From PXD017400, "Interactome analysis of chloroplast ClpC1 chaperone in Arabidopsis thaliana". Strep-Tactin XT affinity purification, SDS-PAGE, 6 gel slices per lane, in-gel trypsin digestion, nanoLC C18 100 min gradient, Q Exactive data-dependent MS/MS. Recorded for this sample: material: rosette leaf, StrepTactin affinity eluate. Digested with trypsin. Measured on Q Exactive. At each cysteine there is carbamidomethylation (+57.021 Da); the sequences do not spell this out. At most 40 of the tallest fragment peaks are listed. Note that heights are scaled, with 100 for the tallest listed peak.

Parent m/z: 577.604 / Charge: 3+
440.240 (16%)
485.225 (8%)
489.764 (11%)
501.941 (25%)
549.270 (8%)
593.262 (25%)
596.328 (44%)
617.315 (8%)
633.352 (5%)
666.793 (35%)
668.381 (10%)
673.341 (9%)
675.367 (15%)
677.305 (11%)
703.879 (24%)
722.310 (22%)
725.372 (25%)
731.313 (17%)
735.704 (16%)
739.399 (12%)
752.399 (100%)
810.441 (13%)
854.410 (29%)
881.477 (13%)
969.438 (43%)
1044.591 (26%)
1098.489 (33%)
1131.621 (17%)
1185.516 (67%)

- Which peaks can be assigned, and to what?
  [(440.240, "y3"), (485.225, "y8²⁺"), (593.262, "y10²⁺"), (596.328, "y5"), (666.793, "y11²⁺"), (722.310, "y12-H2O²⁺"), (725.372, "y6"), (731.313, "y12²⁺"), (854.410, "y7"), (969.438, "y8"), (1098.489, "y9"), (1185.516, "y10")]

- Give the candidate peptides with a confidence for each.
  VGIEFSEDEEGVQHR
Confidence: almost certain
Not ruled out: n/a

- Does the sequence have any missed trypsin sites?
  Missed sites: 0.

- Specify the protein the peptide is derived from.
  Methylcrotonoyl-CoA carboxylase subunit alpha, mitochondrial (MCCA, Q42523), residues 640 to 654 (shared; other genes: 2).

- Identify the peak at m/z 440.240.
  The ion at m/z 440.240 is y3, corresponding to the last 3 residues (QHR), charge 1+.

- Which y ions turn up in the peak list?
  y3, y5, y6, y7, y8, y9, y10, y11 and y12.